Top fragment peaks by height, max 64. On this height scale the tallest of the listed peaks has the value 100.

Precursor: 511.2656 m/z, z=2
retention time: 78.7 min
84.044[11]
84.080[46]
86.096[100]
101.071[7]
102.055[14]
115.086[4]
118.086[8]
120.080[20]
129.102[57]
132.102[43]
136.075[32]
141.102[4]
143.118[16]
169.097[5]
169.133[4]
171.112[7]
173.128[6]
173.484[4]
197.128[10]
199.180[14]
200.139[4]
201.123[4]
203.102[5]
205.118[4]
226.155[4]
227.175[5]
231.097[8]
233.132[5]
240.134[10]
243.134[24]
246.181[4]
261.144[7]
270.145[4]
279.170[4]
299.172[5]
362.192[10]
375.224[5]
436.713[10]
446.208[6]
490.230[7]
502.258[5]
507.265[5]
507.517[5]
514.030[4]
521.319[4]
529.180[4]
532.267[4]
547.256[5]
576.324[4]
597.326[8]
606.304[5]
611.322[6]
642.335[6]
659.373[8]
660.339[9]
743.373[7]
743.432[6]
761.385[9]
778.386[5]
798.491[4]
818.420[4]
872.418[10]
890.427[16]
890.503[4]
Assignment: GLQM(ox)TLTEL [99%]
Modified residues: oxidation on M4
Formula: C43H76N10O16S
Error: +0.5 ppm
Residues the ladder does not order: G1-L2
Marked peaks: 132.102 (y1); 261.144 (y2); 362.192 (y3); 576.324 (y5); 171.112 (b2); 299.172 (b3); 446.208 (b4); 547.256 (b5); 660.339 (b6); 761.385 (b7); 890.427 (b8); 243.134 (y2-H2O); 743.373 (b7-H2O); 872.418 (b8-H2O); 143.118 (a2); 502.258 (precursor-H2O 2+); 203.102 (TE-CO internal); 231.097 (TE internal); 490.230 (LQM(ox)T internal); 84.044 (imm(E-H2O)); 86.096 (imm(L/I)); 101.071 (imm(Q)); 102.055 (imm(E))

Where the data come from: Derived from Homo sapiens. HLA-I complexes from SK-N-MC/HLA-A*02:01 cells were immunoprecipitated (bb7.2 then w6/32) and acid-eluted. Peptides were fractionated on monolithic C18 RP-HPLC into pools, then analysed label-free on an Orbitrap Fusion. The sample: run type: fraction series; strain: SK-N-MC expressing HLA-A*02:01; material: cells; health: Ewing sarcoma; treatment: interferon gamma; dose: 100 IU/mL; time: 24 h; extract: HLA class I peptides (bb7.2 immunoprecipitation); fraction: 8. No protease was used to prepare these peptides. Precursors were fragmented using HCD; instrument: Orbitrap Fusion.